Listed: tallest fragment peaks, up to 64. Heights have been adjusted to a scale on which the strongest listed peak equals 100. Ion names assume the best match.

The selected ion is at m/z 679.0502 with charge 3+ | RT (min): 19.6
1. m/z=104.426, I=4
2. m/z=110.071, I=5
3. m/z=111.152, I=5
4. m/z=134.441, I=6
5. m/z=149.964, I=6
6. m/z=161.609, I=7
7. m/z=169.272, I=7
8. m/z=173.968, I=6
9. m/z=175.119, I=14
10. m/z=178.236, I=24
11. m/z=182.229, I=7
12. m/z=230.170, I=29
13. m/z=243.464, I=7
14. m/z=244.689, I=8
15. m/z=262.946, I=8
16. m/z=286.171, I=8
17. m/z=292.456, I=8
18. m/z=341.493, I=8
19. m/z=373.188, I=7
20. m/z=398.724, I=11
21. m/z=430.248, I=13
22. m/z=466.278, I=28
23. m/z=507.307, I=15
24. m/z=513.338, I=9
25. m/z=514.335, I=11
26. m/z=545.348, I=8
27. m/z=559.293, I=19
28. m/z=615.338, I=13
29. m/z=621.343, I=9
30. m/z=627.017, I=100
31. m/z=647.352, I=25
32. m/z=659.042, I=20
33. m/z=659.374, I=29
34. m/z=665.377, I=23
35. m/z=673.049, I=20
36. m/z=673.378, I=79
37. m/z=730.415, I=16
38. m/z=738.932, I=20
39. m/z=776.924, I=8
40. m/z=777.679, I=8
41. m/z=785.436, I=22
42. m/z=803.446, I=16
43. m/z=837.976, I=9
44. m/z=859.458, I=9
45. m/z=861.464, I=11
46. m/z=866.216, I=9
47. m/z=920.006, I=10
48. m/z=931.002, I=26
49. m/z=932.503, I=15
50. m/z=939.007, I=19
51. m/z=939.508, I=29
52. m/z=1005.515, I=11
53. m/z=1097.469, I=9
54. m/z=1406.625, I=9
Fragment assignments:
- 175.119: y1
- 230.170: tag ion
- 398.724: y7 2+
- 430.248: b2
- 466.278: y4
- 507.307: b5 2+
- 559.293: b3
- 673.049: precursor-H2O 3+
- 673.378: precursor-NH3 3+
- 730.415: y11-NH3 2+
- 738.932: y11 2+
- 776.924: b10-NH3 2+
- 785.436: b10 2+
- 803.446: y12 2+
- 859.458: y13-NH3 2+
- 931.002: b13 2+
- 1005.515: y9-NH3
Sequence: [+229.1629]-AEEPK[+229.1629]PESSRPPPR
Confidence: 0.90
Mods: a TMT 6/10/11-plex tag on the N-terminus and a TMT 6/10/11-plex tag on K5
Chemical formula: C83[13C]8H149N23[15N]2O27
Calculated mass: 2034.1264 Da
Mass error: +1.2 ppm
Observed mass: 2034.129 Da

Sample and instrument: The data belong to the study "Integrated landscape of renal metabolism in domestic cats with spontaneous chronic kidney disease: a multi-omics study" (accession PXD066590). Sample source (organism): Felis catus. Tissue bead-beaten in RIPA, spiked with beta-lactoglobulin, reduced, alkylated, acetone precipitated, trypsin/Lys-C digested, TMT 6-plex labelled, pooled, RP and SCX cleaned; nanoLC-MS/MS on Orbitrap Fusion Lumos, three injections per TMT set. Sample conditions: material: kidney cortex. Peptides were generated by digestion with trypsin. Instrument | Orbitrap Fusion Lumos.